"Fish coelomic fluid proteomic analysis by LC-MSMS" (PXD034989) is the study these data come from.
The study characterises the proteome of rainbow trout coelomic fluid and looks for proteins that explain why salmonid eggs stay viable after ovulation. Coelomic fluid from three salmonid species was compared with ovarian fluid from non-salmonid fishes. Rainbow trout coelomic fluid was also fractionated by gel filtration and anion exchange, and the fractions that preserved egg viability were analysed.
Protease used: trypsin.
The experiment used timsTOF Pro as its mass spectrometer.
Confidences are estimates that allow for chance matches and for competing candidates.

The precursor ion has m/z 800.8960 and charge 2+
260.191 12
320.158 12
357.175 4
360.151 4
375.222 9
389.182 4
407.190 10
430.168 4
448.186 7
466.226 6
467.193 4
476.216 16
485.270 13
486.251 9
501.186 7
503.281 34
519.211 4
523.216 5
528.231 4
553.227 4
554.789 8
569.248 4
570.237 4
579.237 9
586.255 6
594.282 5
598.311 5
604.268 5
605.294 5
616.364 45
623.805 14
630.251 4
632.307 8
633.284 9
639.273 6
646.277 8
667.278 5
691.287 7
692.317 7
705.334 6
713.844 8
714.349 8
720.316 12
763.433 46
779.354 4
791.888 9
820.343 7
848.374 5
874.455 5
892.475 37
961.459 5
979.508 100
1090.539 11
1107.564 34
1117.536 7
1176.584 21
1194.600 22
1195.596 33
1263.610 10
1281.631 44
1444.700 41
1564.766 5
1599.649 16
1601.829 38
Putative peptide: GVYSSQSEFIQDLK
Conf.: 99%
Next best: none
Modifications: none | Theoretical neutral mass: 1599.7781 Da | Precursor mass error: -0.4 ppm | Cleavages seen: 10 of 13 | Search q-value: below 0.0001 | Precursor neutral mass: 1599.777 Da | Residues the ladder does not order: G1-V2, D12-K14
Interpreted peaks: b3 = 320.158 | int. IQD = 357.175 | y3 = 375.222 | b4-H2O = 389.182 | b4 = 407.190 | b5-H2O = 476.216 | y4-H2O = 485.270 | y4-NH3 = 486.251 | y4 = 503.281 | b6-H2O = 604.268 | y5 = 616.364 | y11-H2O^2+ = 632.307 | y12-H2O^2+ = 713.844 | y12-H2O^2+ iso1 = 714.349 | y6 = 763.433 | p-H2O^2+ = 791.888 | b8-H2O = 820.343 | y7-H2O = 874.455 | y7 = 892.475 | y8 = 979.508 | y9-NH3 = 1090.539 | y9 = 1107.564 | y10-H2O = 1176.584 | y10 = 1194.600 | y11-H2O = 1263.610 | y11 = 1281.631 | y12 = 1444.700